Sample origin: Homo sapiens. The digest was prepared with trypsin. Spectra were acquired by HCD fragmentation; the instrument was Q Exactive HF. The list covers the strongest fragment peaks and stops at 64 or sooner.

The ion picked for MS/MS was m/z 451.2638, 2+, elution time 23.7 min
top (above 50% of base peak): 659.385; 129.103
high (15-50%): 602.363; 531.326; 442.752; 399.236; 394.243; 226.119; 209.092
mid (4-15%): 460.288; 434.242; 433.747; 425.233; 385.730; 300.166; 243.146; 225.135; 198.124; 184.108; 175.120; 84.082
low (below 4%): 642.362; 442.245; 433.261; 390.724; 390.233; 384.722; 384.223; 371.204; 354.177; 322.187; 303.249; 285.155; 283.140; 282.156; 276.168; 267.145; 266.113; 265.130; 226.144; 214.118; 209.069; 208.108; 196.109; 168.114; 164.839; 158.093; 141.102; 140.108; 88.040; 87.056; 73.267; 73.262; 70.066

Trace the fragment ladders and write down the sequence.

Precursor: m/z 451.2638; charge: 2+; neutral mass: 900.513 Da.

With water plus a proton (19.018) as the starting point, the y ladder from the C-terminus reads:
y1 175.120: +156.102 = R
y2 276.168: +101.048 = T
y? 460.288: +184.120 = a gap consistent with A + L/I
y? 531.326: +71.038 = A
y? 602.363: +71.037 = A
y? 659.385: +57.022 = G
Step from the final y ion to the whole peptide (MH+): 242.14 = a gap consistent with E + L/I, or K + N

b series from the N-terminal end, starting value H+ (1.007):
b2 243.146: +242.139 = a gap consistent with E + L/I, or K + N
b3 300.166: +57.020 = G
b4 371.204: +71.038 = A
b5 442.245: +71.041 = A
Mass difference, last b ion to MH+ minus H2O: 441.26 = an open gap

Partial sequence: [242.139 Da]GAA[184.120 Da]TR.

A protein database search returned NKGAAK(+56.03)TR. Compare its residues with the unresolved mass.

Gap 242.139 -> NK (242.138)
Gap 184.120 -> K(+56.03) (184.121)
Calculated mass 900.514 Da; observed 900.513 Da.

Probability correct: 90%
Peak annotations: 84.082 is immonium K-NH3, 87.056 is a1+, 158.093 is y1-NH3+, 175.120 is y1+, 225.135 is b2-H2O+, 226.119 is b2-NH3+, 243.146 is b2+, 276.168 is y2+, 282.156 is b3-H2O+, 283.140 is b3-NH3+, 300.166 is b3+, 354.177 is b4-NH3+, 371.204 is b4+, 384.223 is internal GAAK(+56.03), 385.730 is y7-NH3++, 394.243 is y7++, 442.245 is b5+, 442.752 is prec-NH3++, 460.288 is y3+, 531.326 is y4+, 602.363 is y5+, 642.362 is y6-NH3+, 659.385 is y6+